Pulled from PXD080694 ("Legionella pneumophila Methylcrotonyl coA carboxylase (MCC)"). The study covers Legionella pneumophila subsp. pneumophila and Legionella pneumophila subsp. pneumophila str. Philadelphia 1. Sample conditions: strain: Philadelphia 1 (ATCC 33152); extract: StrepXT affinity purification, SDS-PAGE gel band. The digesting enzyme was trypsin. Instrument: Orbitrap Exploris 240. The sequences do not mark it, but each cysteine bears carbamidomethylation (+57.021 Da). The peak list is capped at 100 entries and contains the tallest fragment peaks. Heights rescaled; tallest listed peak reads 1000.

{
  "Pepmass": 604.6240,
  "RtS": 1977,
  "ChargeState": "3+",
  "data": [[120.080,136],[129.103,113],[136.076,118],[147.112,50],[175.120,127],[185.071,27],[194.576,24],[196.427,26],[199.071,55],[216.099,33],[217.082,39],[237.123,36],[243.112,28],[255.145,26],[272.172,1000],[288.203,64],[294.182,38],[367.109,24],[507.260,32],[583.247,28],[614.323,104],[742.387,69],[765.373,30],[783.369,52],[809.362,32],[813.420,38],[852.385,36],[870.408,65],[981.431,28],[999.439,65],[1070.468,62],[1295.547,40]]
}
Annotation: y1 175.12 | y2 272.17 | y5 614.32 | y6 742.39 | y7 813.42 | b4 507.26 | b6 783.37 | b7 870.41 | b8 999.44 | b9 1070.47 | y2-NH3 255.15 | b7-H2O 852.39 | b8-H2O 981.43 | b11-NH3 1295.55 | internal-ES-H2O 199.07 | internal-SQ 216.10 | internal-ES 217.08 | immonium F 120.08 | immonium Y 136.08
Leading candidate: KYSQFESEAQNIDPR
How sure: secure, 99%
Other contenders: nothing close
Mods: none
Calculated mass: 1810.8486 Da
Intensity explained: 80%
Backbone bonds with an ion: 8 of 14
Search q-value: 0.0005
From protein: Oxaloacetate decarboxylase alpha subunit (lpg0466, Q5ZYA6)
Measured neutral mass: 1810.850 Da